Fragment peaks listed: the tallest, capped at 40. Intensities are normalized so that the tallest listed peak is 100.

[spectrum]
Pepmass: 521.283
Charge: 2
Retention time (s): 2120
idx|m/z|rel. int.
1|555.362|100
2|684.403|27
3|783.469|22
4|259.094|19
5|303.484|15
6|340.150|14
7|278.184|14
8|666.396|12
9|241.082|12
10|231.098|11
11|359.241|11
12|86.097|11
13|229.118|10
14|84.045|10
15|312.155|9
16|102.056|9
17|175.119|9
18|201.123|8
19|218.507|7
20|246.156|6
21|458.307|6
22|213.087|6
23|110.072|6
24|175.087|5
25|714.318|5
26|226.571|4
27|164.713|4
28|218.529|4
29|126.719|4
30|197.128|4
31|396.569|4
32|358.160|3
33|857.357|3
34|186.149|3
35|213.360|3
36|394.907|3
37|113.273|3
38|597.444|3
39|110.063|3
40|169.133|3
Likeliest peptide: EEVEPVLAR
Certainty: 99%
Other candidates: none close
Molecular formula: C45H76N12O16 | Theoretical neutral mass: 1040.5502 Da | Share of listed intensity explained: 77% | Bond coverage: 7 of 8 | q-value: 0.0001 | Source protein: Adenylosuccinate lyase (Adsl, Q95SP9) | Location: 458-466 | Neutral mass: 1040.551 Da | Residues the ladder does not order: none
Fragment ions: 84.045 imm. E-18, 86.097 imm. L/I, 102.056 a1, 169.133 int. PV-28, 175.119 y1, 197.128 int. PV, 201.123 int. EV-28, 229.118 int. EV, 231.098 a2, 241.082 b2-18, 246.156 y2, 259.094 b2, 278.184 y5^2, 340.150 b3-18, 358.160 b3, 359.241 y3, 458.307 y4, 555.362 y5, 666.396 y6-18, 684.403 y6, 783.469 y7

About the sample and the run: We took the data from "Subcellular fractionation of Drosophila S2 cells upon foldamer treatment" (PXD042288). This one is from Drosophila melanogaster. The sample: material: cultured cells; medium: Schneider's Drosophila medium; time: 48 h. Enzyme used for proteolysis: trypsin. Instrument and fragmentation method: Q Exactive HF, HCD.